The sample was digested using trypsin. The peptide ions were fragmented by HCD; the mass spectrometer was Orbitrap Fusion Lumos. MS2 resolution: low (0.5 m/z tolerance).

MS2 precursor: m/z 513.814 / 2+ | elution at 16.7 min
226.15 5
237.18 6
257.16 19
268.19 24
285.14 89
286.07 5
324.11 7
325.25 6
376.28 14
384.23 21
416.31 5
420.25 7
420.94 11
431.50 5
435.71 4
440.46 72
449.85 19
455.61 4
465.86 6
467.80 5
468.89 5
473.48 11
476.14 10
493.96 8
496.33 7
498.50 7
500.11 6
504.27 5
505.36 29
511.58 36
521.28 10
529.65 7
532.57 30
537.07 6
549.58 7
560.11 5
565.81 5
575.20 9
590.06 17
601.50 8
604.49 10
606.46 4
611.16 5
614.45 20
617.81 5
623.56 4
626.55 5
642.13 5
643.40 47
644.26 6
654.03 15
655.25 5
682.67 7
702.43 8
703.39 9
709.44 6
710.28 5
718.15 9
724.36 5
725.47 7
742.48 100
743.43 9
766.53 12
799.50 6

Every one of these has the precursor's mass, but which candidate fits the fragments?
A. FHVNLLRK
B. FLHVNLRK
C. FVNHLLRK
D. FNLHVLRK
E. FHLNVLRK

Final answer: A, FHVNLLRK.

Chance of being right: 99%
Fragment annotation:
y6	742.48
b2	285.14
y7^2	440.46
y5	643.40
b3	384.23
a2	257.16
y6 iso1	743.43
y6-NH3	725.47
y5 iso1	644.26
b6	724.36
y3	416.31